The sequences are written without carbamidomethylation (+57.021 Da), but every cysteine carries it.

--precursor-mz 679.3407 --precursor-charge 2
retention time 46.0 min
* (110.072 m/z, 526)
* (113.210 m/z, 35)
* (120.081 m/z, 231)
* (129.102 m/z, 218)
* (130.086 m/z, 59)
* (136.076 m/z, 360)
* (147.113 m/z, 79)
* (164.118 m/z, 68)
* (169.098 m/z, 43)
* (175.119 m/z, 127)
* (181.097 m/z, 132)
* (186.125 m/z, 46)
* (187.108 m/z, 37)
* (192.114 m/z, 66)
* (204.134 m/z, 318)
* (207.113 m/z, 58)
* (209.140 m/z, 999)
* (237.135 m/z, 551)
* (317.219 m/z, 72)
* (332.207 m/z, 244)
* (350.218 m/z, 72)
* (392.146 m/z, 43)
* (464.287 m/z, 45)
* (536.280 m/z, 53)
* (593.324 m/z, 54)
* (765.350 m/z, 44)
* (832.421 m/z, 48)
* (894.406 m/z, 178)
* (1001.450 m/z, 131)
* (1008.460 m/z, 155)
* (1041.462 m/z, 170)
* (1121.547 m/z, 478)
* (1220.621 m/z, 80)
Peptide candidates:
* HVIGENDEFIGK	99%
Mods: none
Chemical formula: C60H92N16O20
Mass error: -0.4 ppm
Share of listed intensity explained: 79%
Bonds covered: 9 of 11
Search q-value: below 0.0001
Stretches of unproven order: G4-E5, N6-D7
Fragment assignments:
147.113  y1 +K
204.134  y2 +G
317.219  y3 +I
464.287  y4 +F
593.324  y5 +E
1008.460  y9
1121.547  y10 +I
1220.621  y11 +V
237.135  b2 +HV
350.218  b3 +I
536.280  b5 +GE
765.350  b7 +ND
1041.462  b9 +EF
129.102  y1-H2O
130.086  y1-NH3
186.125  y2-H2O
187.108  y2-NH3
332.207  b3-H2O
209.140  a2
392.146  int. DEF
110.072  Imm-H
120.081  Imm-F

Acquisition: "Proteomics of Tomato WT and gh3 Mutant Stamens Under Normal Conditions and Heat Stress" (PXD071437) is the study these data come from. The sample derives from Solanum lycopersicum. Stamens ground, lysed in SDT buffer, FASP tryptic digestion, nano-UPLC coupled to Q Exactive Plus orbitrap mass spectrometer. Conditions of this sample: strain: Micro-Tom; material: stamens from 10 mm floral buds. Proteolytic enzyme: trypsin.